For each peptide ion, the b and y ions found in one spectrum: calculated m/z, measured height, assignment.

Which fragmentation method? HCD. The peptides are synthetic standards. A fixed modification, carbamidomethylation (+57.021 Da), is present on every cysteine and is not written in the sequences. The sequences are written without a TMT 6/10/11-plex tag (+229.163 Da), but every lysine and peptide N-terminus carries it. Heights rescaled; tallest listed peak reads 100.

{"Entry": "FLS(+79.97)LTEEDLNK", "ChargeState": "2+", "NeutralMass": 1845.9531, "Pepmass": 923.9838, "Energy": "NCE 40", "peak_list": [[376.28, 85, "y1"], [377.24, 100, "b1"], [490.32, 88, "b2"], [603.40, 65, "y3"], [718.43, 20, "y4"], [847.47, 20, "y5"], [976.51, 11, "y6"], [1077.56, 23, "y7"]]}

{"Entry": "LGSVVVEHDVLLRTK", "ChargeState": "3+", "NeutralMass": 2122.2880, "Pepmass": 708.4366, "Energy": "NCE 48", "peak_list": [[343.25, 46, "b1"], [376.28, 49, "y1"], [400.28, 31, "b2"], [430.30, 13, "y5++"], [477.32, 42, "y2"], [479.83, 15, "y6++"], [487.31, 100, "b3"], [537.35, 5, "y7++"], [583.32, 15, "b9++"], [586.38, 93, "b4"], [685.44, 81, "b5"], [784.51, 27, "b6"], [859.59, 4, "y5"], [913.56, 18, "b7"], [958.66, 15, "y6"], [1073.69, 4, "y7"], [1210.75, 5, "y8"]]}

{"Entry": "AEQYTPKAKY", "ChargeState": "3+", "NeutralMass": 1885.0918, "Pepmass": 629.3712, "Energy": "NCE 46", "peak_list": [[182.08, 5, "y1"], [301.21, 42, "b1"], [430.25, 81, "b2"], [532.85, 17, "y5++"], [539.34, 28, "y2"], [558.31, 100, "b3"], [583.37, 6, "y6++"], [610.38, 37, "y3"], [638.87, 10, "b7++"], [721.37, 54, "b4"], [822.42, 40, "b5"], [919.47, 4, "b6"], [967.63, 7, "y4"], [1064.69, 22, "y5"], [1165.73, 4, "y6"]]}